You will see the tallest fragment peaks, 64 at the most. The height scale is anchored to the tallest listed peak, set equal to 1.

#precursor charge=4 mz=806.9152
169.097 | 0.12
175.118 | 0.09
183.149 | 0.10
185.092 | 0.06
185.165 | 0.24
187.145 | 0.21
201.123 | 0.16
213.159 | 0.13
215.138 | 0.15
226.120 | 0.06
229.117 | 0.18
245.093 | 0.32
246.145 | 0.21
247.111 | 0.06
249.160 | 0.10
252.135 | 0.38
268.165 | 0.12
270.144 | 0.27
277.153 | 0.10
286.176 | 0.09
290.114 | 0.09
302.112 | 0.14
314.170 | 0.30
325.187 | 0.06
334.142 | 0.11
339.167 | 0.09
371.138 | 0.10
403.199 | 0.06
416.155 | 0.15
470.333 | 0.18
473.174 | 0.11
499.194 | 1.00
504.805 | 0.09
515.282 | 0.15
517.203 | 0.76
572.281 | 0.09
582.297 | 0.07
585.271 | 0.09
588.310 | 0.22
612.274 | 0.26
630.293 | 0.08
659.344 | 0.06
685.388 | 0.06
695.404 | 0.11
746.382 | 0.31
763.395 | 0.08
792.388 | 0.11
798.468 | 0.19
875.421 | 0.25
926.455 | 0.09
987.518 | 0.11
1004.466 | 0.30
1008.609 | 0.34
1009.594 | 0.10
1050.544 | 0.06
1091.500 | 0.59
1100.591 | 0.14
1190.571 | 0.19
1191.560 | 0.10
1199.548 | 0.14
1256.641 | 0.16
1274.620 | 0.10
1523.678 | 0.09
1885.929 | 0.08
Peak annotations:
mz,ion
1091.500,y10
746.382,y7
1004.466,y9
875.421,y8
185.165,a2
588.310,y5
1190.571,y11
515.282,b6
213.159,b2
268.165,int ATL-H2O
334.142,int SVM[+15.9949]
175.118,y1
286.176,int ATL
659.344,y6
685.388,b8
Match: VITSGGVAAGLDATLYLVSVM[+15.9949]VSEESANEVAR
Probability: 90%
Modified residues: oxidation on M21 | Formula: C138H230N36O50S | Monoisotopic mass: 3223.6282 Da | Error: +1.1 ppm | Bonds covered: 11 of 31 | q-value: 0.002 | Source protein: DJ-1/PfpI domain-containing protein (SMACR_00892, A0A8S8ZPG9) | Residues: 242-273 | Order taken from the database: V1-I2, T3-G6, V7-A8, A9-M21, N28-A31

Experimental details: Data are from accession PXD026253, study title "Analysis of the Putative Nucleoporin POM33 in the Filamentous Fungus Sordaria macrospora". The sample was sourced from Sordaria macrospora. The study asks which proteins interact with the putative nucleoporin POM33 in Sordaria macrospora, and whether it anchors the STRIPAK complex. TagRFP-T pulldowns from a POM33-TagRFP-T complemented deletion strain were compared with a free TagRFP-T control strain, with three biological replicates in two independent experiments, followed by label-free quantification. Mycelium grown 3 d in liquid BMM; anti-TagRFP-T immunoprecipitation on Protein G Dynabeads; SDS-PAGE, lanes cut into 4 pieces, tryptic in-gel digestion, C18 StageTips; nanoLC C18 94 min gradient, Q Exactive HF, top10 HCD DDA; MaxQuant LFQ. Sample conditions: material: mycelium; medium: biomalt maize medium (BMM), liquid; time: 3 days growth; extract: anti-TagRFP-T pulldown, in-gel tryptic digest. The protease used was trypsin. Measurements were performed with Q Exactive HF as the instrument. Multiply charged fragments may be listed at their singly charged m/z, since the data were charge-deconvoluted.